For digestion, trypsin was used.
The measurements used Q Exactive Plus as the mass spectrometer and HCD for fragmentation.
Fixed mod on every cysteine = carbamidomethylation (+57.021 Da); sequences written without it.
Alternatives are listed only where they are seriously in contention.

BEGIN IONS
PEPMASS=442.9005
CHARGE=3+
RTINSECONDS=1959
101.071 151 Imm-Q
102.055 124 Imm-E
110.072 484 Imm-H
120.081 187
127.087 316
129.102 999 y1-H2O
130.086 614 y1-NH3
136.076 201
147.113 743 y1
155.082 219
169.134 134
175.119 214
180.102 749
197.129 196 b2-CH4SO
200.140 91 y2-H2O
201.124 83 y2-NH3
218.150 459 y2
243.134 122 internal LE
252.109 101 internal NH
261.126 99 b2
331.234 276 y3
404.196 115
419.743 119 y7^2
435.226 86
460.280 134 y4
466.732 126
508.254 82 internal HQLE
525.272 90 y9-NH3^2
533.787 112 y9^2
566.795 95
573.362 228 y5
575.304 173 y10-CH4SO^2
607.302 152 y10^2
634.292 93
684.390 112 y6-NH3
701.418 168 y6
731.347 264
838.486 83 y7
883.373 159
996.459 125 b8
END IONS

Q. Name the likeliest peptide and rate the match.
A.
1. LM(+15.99)NNHQLELAK - 0.99

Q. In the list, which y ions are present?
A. y1, y2, y3, y4, y5, y6, y7, y9 and y10.

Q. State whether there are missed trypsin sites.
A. Missed cleavages: none.

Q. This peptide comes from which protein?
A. UDP-N-acetylglucosamine transferase subunit ALG13 (ALG13, Q9NP73), residues 104 to 114.